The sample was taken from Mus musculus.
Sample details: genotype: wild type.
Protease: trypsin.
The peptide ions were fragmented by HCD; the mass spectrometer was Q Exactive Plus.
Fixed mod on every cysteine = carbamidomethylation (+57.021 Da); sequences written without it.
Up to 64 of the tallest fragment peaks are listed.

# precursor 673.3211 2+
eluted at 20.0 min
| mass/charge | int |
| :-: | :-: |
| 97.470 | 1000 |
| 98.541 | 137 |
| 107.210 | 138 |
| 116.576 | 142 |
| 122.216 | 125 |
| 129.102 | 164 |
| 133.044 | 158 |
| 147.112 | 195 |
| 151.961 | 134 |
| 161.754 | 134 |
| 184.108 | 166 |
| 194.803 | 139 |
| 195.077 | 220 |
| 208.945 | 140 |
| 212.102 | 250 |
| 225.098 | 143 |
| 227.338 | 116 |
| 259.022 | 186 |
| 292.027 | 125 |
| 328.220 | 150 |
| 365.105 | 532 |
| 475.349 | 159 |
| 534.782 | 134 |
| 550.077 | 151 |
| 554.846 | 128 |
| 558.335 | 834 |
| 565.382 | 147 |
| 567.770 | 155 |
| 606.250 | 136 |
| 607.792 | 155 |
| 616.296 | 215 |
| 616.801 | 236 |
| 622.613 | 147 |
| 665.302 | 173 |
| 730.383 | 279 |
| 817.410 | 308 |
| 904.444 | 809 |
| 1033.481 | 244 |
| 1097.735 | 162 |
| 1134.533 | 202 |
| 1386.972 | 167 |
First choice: NPTESSGN(deam)TGRPK 0.98
Modifications: deamidation on N8 | Monoisotopic mass: 1344.6270 Da | Precursor error: +0.5 ppm | Bonds covered: 8 of 12 | Source protein: Metabotropic glycine receptor (Gpr158, Q8C419) | Position in protein: 791-803 | Order taken from the database: G7-N8, T9-P12
Ion assignments:
147.11	y1
558.34	y5
730.38	y7
817.41	y8
904.44	y9
1033.48	y10
1134.53	y11
567.77	y11^2
616.30	y12^2
212.10	b2
129.10	y1-H2O
195.08	b2-NH3
184.11	a2
616.80	y12^2 13C